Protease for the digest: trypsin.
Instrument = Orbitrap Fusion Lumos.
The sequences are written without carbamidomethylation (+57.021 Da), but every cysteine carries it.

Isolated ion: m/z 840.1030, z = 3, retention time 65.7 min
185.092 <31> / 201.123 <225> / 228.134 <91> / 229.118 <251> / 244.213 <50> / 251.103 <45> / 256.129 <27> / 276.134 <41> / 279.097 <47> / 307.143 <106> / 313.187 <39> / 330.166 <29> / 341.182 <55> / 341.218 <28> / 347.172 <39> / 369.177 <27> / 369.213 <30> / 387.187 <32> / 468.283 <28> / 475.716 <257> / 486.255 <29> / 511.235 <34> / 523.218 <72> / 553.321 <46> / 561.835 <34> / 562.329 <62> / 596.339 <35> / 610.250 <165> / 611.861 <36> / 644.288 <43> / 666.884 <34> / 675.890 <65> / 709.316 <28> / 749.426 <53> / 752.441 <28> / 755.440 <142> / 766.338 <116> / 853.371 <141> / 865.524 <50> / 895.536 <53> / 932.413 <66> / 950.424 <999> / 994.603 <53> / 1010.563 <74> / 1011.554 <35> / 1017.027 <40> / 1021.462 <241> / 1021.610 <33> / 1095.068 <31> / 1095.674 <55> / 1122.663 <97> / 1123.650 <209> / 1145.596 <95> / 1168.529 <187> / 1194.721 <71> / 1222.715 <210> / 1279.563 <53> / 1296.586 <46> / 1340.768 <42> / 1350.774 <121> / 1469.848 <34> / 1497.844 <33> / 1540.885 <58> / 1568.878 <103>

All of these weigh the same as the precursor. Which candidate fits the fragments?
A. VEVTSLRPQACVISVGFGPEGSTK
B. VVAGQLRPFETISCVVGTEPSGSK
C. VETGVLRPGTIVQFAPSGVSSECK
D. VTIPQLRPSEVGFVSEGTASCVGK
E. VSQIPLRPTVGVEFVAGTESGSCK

Option C, VETGVLRPGTIVQFAPSGVSSECK. Looking at matched b and y ions, we get 3 for A, 0 for B, 30 for C, 1 for D and 1 for E.

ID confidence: confident
Annotated peaks:
ion	m/z
y2 +CK	307.143
y4 +SE	523.218
y5 +S	610.250
y6 +V	709.316
y7 +G	766.338
y8 +S	853.371
y9 +P	950.424
y9²⁺	475.716
y10 +A	1021.462
y10²⁺	511.235
y11 +F	1168.529
y12 +Q	1296.586
y19²⁺	1017.027
y21²⁺ +GV	1095.068
y22²⁺ +T	1145.596
b2 +VE	229.118
b3 +T	330.166
b4 +G	387.187
b5 +V	486.255
b7 +LR	755.440
b10 +PGT	1010.563
b11 +I	1123.650
b11²⁺	562.329
b12 +V	1222.715
b12²⁺	611.861
b13 +Q	1350.774
b13²⁺	675.890
b14 +F	1497.844
b14²⁺	749.426
b15 +A	1568.878
y9-H2O	932.413
y12-NH3	1279.563
b4-H2O	369.177
b11-H2O²⁺	553.321
b13-H2O²⁺	666.884
a2	201.123
a12	1194.721
a14	1469.848
a15	1540.885
PS internal	185.092
VQ internal	228.134
PGT internal	256.129
QF internal	276.134
PSGV internal	341.182
IVQ internal	341.218
QFA internal	347.172
PGTI internal	369.213
PGTIV internal	468.283
PGTIVQ internal	596.339